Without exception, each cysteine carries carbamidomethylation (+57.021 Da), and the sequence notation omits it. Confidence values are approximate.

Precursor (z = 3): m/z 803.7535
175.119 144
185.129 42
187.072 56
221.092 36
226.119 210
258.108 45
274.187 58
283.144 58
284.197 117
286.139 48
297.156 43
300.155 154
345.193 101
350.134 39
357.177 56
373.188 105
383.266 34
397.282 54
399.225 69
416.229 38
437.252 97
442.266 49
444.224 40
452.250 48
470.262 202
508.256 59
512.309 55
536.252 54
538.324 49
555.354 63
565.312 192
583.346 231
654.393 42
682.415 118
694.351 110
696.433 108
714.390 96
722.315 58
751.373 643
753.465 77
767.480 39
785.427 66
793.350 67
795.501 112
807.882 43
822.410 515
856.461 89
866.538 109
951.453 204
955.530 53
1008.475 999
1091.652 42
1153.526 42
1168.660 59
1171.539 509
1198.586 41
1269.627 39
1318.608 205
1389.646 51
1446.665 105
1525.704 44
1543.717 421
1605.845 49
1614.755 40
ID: LADLGILVAPGAFYGEAGEQYVR, 99%
Elemental formula: C111H169N27O33
Calculated mass: 2408.2376 Da
Matched intensity: 84%
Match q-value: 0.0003
Source protein: LL-diaminopimelate aminotransferase (dapL1, A0ABY3YSN7)
What each peak is: y9 1008.475, y6 751.373, y7 822.410, y10 1171.539, y14 1543.717, b6 583.346, int. APG 226.119, y11 1318.608, y8 951.453, b5 470.262, y4 565.312, b3 300.155, y1 175.119, int. LGI 284.197, b8 795.501, y5 694.351, b9 866.538, b7 696.433, y13 1446.665, int. PGAF 373.188, y3 437.252, int. DLGI 399.225, a6 555.354, y2 274.187, int. ADLG 357.177, int. AD 187.072, int. PGAFY 536.252, int. LGIL 397.282, y12 1389.646, a5 442.266, b5-18 452.250, int. DLG 286.139, int. EQ 258.108, y14-18 1525.704, y15^2 807.882, int. APGA 297.156, y10-18 1153.526, b12 1091.652, b2 185.129, y15 1614.755, int. YGE 350.134, int. YG 221.092, int. GILV 383.266

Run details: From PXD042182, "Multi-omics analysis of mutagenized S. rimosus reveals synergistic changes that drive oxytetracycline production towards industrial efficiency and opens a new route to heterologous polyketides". Sample species: Streptomyces rimosus subsp. rimosus. The protease used was trypsin. What were the spectra measured on? Q Exactive HF. Multiply charged fragments may be listed at their singly charged m/z, since the data were charge-deconvoluted.